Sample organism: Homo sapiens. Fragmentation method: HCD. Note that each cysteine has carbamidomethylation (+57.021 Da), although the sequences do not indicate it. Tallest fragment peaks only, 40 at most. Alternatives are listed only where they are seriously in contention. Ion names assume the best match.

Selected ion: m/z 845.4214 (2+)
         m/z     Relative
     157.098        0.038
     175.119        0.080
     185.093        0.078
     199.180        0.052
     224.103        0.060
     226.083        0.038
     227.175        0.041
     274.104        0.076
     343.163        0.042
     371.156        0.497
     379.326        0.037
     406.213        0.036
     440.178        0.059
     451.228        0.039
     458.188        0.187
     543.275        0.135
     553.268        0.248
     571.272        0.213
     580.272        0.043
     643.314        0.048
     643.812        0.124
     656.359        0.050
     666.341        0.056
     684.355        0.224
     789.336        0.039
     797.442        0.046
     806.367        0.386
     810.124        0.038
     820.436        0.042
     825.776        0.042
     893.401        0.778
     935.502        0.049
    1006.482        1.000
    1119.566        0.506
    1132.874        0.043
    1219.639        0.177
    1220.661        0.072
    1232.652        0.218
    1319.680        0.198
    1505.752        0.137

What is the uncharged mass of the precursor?
With 1.00728 as the proton mass, (m/z − 1.00728) × 2 = 1688.828 Da.

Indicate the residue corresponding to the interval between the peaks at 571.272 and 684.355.
The residue mass of leucine or isoleucine (L/I) is 113.084, which matches the gap of 113.083.

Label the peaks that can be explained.
y1 +R = 175.119, y3 +FE = 451.228, y4 +E = 580.272, y6 +PE = 806.367, y7 +S = 893.401, y8 +I = 1006.482, y9 +I = 1119.566, y10 +L = 1232.652, y11 +S = 1319.680, y13 +GE = 1505.752, b2 +PS = 185.093, b4 +GE = 371.156, b5 +S = 458.188, b6 +L = 571.272, b7 +I = 684.355, b8 +I = 797.442, y6-NH3 = 789.336, b3-H2O = 224.103, b5-H2O = 440.178, b7-H2O = 666.341, a2 = 157.098, a4 = 343.163, a6 = 543.275, a7 = 656.359, internal LI-CO = 199.180, internal LI = 227.175, internal SGE = 274.104

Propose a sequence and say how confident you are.
1. PSGESLIISPEEFER (99%)

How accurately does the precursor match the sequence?
Using the theoretical m/z of 845.4201, one obtains an error of +1.5 ppm.

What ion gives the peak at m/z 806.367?
Ion y6 is the peak at m/z 806.367: the last 6 residues (PEEFER), charge 1+.

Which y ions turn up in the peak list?
y1, y3, y4, y6, y7, y8, y9, y10, y11 and y13.